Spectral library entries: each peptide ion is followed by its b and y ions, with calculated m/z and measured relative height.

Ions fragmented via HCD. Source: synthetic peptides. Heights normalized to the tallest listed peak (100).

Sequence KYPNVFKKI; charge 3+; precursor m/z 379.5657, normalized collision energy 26
> 132.10: 43% (y1+)
> 260.20: 37% (y2+)
> 268.18: 9% (y4++)
> 292.17: 19% (b2+)
> 317.72: 6% (y5++)
> 374.74: 4% (y6++)
> 388.29: 27% (y3+)
> 389.22: 5% (b3+)
> 423.27: 100% (y7++)
> 439.25: 4% (b7++)
> 503.26: 34% (b4+)
> 504.80: 55% (y8++)
> 535.36: 44% (y4+)
> 602.33: 9% (b5+)
> 634.43: 11% (y5+)
> 748.47: 13% (y6+)
> 749.40: 3% (b6+)
> 845.52: 6% (y7+)
> 877.49: 5% (b7+)

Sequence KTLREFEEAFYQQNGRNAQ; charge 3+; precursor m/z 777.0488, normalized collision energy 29
> 147.08: 100% (y1+)
> 218.11: 7% (y2+)
> 394.19: 6% (y7++)
> 452.75: 8% (b7++)
> 458.22: 7% (y8++)
> 488.26: 5% (y4+)
> 517.27: 11% (b8++)
> 539.75: 5% (y9++)
> 545.28: 22% (y5+)
> 552.79: 51% (b9++)
> 626.32: 48% (b10++)
> 659.32: 48% (y6+)
> 707.85: 12% (b11++)
> 771.88: 13% (b12++)
> 777.85: 22% (y13++)
> 787.38: 62% (y7+)
> 904.49: 14% (b7+)
> 915.44: 39% (y8+)
> 999.50: 12% (b16++)
> 1033.53: 17% (b8+)
> 1056.52: 15% (b17++)
> 1078.50: 41% (y9+)
> 1092.04: 14% (b18++)
> 1101.02: 8% (y18++)
> 1104.57: 34% (b9+)
> 1251.64: 18% (b10+)

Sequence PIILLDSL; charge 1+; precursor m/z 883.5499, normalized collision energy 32
> 211.14: 70% (b2+)
> 219.13: 3% (y2+)
> 324.23: 100% (b3+)
> 334.16: 3% (y3+)
> 437.31: 55% (b4+)
> 447.24: 2% (y4+)
> 550.40: 9% (b5+)
> 560.33: 4% (y5+)
> 665.42: 12% (b6+)
> 673.41: 2% (y6+)
> 752.46: 3% (b7+)

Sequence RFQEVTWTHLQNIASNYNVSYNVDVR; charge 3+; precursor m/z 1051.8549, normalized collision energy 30
> 175.12: 15% (y1+)
> 274.19: 95% (y2+)
> 389.21: 10% (y3+)
> 561.28: 8% (b4+)
> 593.29: 55% (b9++)
> 602.33: 12% (y5+)
> 649.84: 38% (b10++)
> 660.35: 12% (b5+)
> 713.86: 58% (b11++)
> 761.39: 12% (b6+)
> 765.39: 12% (y6+)
> 770.89: 100% (b12++)
> 827.43: 67% (b13++)
> 852.42: 38% (y7+)
> 862.95: 40% (b14++)
> 906.46: 8% (b15++)
> 947.47: 22% (b7+)
> 951.49: 12% (y8+)
> 963.48: 15% (b16++)
> 1045.02: 12% (b17++)
> 1048.52: 55% (b8+)
> 1053.52: 2% (y18++)
> 1065.53: 27% (y9+)
> 1102.04: 12% (b18++)
> 1151.57: 12% (b19++)
> 1185.58: 20% (b9+)
> 1228.60: 20% (y10+)
> 1298.66: 15% (b10+)
> 1342.64: 18% (y11+)
> 1429.67: 32% (y12+)
> 1500.71: 43% (y13+)
> 1613.79: 8% (y14+)
> 1727.83: 8% (y15+)

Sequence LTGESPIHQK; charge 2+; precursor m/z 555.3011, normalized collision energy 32
> 147.11: 8% (y1+)
> 215.14: 32% (b2+)
> 275.17: 11% (y2+)
> 311.69: 5% (y5++)
> 355.20: 9% (y6++)
> 401.20: 3% (b4+)
> 412.23: 26% (y3+)
> 448.24: 14% (y8++)
> 498.76: 30% (y9++)
> 525.31: 1% (y4+)
> 622.37: 39% (y5+)
> 709.40: 41% (y6+)
> 835.43: 4% (b8+)
> 838.44: 9% (y7+)
> 895.46: 100% (y8+)
> 963.49: 1% (b9+)
> 996.51: 34% (y9+)

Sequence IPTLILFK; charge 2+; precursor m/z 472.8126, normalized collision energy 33
> 147.11: 19% (y1+)
> 211.14: 9% (b2+)
> 294.18: 48% (y2+)
> 312.19: 25% (b3+)
> 407.27: 35% (y3+)
> 416.27: 100% (y7++)
> 425.28: 32% (b4+)
> 520.35: 26% (y4+)
> 538.36: 19% (b5+)
> 633.43: 38% (y5+)
> 734.48: 78% (y6+)
> 831.53: 54% (y7+)

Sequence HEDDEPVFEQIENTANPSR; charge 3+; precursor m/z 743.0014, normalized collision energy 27
> 175.12: 6% (y1+)
> 262.15: 3% (y2+)
> 267.11: 10% (b2+)
> 359.20: 71% (y3+)
> 362.13: 13% (b6++)
> 382.14: 2% (b3+)
> 411.67: 8% (b7++)
> 444.71: 2% (y8++)
> 473.25: 42% (y4+)
> 485.20: 16% (b8++)
> 497.16: 7% (b4+)
> 501.25: 2% (y9++)
> 544.28: 32% (y5+)
> 549.72: 22% (b9++)
> 613.75: 6% (b10++)
> 626.21: 46% (b5+)
> 645.33: 21% (y6+)
> 670.29: 11% (b11++)
> 723.26: 3% (b6+)
> 734.82: 4% (b12++)
> 759.37: 46% (y7+)
> 801.40: 2% (y14++)
> 822.33: 100% (b7+)
> 842.36: 14% (b14++)
> 888.42: 83% (y8+)
> 969.39: 43% (b8+)
> 1001.50: 28% (y9+)
> 1098.44: 25% (b9+)
> 1129.56: 10% (y10+)
> 1226.50: 38% (b10+)
> 1258.60: 5% (y11+)
> 1339.58: 9% (b11+)
> 1405.67: 3% (y12+)
> 1468.62: 6% (b12+)